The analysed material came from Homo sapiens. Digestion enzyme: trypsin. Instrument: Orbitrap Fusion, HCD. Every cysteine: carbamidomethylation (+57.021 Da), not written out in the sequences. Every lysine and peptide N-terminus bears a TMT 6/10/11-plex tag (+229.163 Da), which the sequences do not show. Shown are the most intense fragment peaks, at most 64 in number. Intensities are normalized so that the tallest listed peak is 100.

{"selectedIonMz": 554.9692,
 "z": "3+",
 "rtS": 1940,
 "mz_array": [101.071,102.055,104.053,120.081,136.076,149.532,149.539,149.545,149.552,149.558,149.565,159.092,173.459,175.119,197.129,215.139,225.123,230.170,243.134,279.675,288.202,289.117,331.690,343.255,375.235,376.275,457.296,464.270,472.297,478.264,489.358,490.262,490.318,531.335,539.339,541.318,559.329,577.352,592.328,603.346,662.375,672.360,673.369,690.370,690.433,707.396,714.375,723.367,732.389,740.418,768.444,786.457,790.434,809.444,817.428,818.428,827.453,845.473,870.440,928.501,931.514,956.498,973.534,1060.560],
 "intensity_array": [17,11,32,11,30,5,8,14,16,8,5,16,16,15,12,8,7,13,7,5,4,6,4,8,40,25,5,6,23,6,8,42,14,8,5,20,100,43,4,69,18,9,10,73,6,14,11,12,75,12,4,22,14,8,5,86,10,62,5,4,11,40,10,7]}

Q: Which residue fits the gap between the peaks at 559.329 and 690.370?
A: Gap 131.041: methionine (M), residue mass 131.040.

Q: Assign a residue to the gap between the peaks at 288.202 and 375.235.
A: That is a gap of 87.033, so it matches serine (S) (residue mass 87.032).

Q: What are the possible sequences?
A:
  LESMQLELDSLR (secure, 99%)

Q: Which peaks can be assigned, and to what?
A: 101.071 [imm Q], 102.055 [imm E], 104.053 [imm M], 175.119 [y1], 215.139 [internal-LE-CO], 225.123 [internal-LE-H2O], 230.170 [tag ion], 243.134 [internal-LE], 288.202 [y2], 343.255 [b1], 375.235 [y3], 472.297 [b2], 478.264 [y8-H2O^2+], 490.262 [y4], 531.335 [a3], 541.318 [b3-H2O], 559.329 [b3], 603.346 [y5], 662.375 [a4], 672.360 [b4-H2O], 690.370 [b4], 714.375 [y6-H2O], 732.389 [y6], 790.434 [a5], 818.428 [b5], 845.473 [y7], 931.514 [b6], 956.498 [y8-NH3], 973.534 [y8], 1060.560 [b7]

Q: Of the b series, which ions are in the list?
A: b1, b2, b3, b4, b5, b6 and b7.

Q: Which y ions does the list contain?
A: y1, y2, y3, y4, y5, y6, y7 and y8.

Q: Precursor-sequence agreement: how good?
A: Theoretical m/z 554.9693; mass error -0.2 ppm.